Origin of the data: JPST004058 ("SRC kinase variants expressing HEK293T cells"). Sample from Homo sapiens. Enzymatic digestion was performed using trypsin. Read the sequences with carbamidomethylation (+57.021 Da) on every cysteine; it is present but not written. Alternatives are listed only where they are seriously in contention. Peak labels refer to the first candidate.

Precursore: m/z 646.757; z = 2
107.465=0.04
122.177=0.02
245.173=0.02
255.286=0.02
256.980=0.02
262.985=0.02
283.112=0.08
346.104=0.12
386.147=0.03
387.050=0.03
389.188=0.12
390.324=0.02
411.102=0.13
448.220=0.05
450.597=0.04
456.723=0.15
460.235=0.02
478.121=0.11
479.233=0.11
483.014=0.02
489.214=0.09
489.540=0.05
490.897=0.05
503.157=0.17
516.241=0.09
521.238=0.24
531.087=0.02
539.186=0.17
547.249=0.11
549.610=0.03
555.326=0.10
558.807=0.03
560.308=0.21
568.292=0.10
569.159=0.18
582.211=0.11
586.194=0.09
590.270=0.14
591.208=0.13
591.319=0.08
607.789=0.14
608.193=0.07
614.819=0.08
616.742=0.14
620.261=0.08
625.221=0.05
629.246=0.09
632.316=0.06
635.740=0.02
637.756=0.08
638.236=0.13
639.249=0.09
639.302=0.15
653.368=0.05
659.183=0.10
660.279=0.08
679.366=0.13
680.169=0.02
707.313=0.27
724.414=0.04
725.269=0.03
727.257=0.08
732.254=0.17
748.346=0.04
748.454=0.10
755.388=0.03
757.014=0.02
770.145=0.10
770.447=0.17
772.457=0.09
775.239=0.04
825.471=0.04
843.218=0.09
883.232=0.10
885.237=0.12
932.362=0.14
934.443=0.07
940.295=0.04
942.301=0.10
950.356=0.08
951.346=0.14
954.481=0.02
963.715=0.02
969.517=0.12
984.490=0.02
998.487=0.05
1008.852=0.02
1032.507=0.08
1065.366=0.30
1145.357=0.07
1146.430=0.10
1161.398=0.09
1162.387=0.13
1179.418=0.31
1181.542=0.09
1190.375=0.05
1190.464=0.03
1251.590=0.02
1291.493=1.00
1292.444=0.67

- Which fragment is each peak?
  521.238: y(4)
707.313: y(5)
950.356: y(6)
1065.366: y(7)
1179.418: y(8)
586.194: b(4)
389.188: y(3)-H2O
1161.398: y(8)-H2O
1162.387: y(8)-NH3
569.159: b(4)-NH3
637.756: precursor-H2O²⁺
638.236: precursor-NH3²⁺

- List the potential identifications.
  LNDY[Phospho]WNEMK [secure, 99%]

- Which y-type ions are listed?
  y4, y5, y6, y7 and y8.